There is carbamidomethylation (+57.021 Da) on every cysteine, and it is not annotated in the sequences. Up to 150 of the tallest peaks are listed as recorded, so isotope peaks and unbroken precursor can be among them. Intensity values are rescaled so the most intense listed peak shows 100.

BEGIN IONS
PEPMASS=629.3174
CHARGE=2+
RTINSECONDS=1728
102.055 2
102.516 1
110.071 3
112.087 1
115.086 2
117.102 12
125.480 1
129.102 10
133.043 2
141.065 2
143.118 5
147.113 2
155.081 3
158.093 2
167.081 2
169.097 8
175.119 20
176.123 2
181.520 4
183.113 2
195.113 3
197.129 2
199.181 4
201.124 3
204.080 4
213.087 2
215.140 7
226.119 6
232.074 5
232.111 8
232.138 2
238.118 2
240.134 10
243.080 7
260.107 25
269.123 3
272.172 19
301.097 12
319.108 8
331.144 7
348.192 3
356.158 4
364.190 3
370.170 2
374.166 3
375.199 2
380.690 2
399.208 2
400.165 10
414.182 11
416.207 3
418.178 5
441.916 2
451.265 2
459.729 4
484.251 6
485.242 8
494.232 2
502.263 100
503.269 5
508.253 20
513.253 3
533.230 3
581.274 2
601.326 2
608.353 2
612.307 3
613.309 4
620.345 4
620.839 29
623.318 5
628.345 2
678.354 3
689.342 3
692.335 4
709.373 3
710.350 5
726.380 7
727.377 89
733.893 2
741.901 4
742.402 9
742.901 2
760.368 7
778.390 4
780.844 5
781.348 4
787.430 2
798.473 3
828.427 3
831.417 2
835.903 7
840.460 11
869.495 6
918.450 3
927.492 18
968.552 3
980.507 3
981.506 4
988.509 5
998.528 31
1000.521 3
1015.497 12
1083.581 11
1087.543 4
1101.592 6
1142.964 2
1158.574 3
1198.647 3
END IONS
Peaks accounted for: y1-18 (129.10) | imm. C(cam) (133.04) | y1 (147.11) | internal PG (155.08) | internal SL-18 (183.11) | internal SL (201.12) | internal CA-28 (204.08) | internal PQ (226.12) | internal CA (232.07) | a2 (232.11) | b2 (260.11) | internal PGN (269.12) | internal CAS-18 (301.10) | internal CAS (319.11) | b3 (331.14) | y3 (348.19) | internal PGNS (356.16) | y7(2+) (364.19) | b4-18 (400.17) | b4 (418.18) | y5-18 (484.25) | y5-17 (485.24) | y5 (502.26) | y5 13C (503.27) | b5-18 (513.25) | y6-18 (612.31) | y7-18 (709.37) | y7-17 (710.35) | y7 (727.38) | y8 (840.46) | y9 (927.49) | y10-18 (980.51) | y10-17 (981.51) | y10 (998.53) | y11 (1158.57)
Plausible peptides:
* VCASLPQPGNSK, very high
Calculated mass: 1256.6183 Da | Precursor mass error: +1.5 ppm | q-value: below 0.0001 | Protein: DEAD/DEAH box helicase domain-containing protein (TGME49_309570, A0A125YHN4) | Residues: 177-188 | Organism: Toxoplasma gondii | Neutral mass: 1256.620 Da | Residues whose order the peaks leave open: P6-Q7, P8-G9, N10-S11

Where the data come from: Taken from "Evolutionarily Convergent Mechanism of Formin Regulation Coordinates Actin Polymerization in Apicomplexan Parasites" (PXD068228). Sample from Toxoplasma gondii ME49. Experimental condition: strain: ME49; extract: in-gel tryptic digest. Enzyme used for proteolysis: trypsin. The spectra were recorded on Orbitrap Eclipse.